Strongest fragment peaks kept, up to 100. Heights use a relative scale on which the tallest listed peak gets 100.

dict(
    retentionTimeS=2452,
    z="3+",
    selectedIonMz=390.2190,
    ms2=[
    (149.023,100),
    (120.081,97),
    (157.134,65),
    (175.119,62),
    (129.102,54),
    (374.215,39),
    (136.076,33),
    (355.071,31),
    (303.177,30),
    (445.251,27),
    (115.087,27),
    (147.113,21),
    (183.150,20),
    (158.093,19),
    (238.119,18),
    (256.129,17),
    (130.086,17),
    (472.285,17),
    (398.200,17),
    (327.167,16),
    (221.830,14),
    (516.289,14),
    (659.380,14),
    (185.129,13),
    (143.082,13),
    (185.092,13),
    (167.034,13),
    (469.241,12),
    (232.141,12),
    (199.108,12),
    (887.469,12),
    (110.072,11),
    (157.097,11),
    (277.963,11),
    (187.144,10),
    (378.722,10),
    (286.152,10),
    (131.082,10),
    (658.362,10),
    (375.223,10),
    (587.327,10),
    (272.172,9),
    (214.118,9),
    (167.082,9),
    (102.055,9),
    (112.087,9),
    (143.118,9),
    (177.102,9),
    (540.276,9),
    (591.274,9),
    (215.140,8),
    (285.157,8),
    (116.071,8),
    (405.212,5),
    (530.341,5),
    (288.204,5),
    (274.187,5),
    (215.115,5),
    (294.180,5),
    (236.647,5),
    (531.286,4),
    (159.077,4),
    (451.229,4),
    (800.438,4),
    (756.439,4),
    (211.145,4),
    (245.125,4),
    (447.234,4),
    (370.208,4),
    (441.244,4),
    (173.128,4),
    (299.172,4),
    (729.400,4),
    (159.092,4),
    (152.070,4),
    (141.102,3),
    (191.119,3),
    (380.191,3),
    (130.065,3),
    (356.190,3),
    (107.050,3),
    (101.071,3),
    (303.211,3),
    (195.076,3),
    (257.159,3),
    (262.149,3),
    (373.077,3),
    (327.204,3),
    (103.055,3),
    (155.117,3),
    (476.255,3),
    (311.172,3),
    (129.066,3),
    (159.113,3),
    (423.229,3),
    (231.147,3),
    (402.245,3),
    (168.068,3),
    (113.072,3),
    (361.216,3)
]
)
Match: AIPSAAAAAAAAGR
Chance of being right: 99%
Mods: none
Chemical formula: C49H85N17O16
Precursor mass error: -0.7 ppm
Protein match: Polypyrimidine tract-binding protein 1 (PTBP1, P26599)
Position in protein: 338-351
Peak identities:
175.119 y_1
232.141 y_2
303.177 y_3
374.215 y_4
445.251 y_5
516.289 y_6
587.327 y_7
658.362 y_8
729.400 y_9
800.438 y_10
887.469 y_11
185.129 b_2
158.093 y_1-NH3
215.115 y_2-NH3
286.152 y_3-NH3
157.134 a_2
214.118 int AAA
238.119 int PSA-H2O
256.129 int PSA
285.157 int AAAA
327.167 int PSAA
469.241 int PSAAAA
112.087 R-NH3 immonium

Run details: This one is from Homo sapiens. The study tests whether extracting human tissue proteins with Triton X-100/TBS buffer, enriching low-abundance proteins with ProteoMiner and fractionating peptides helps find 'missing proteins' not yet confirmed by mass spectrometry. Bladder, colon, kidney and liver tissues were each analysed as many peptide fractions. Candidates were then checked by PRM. Which fragmentation method? HCD.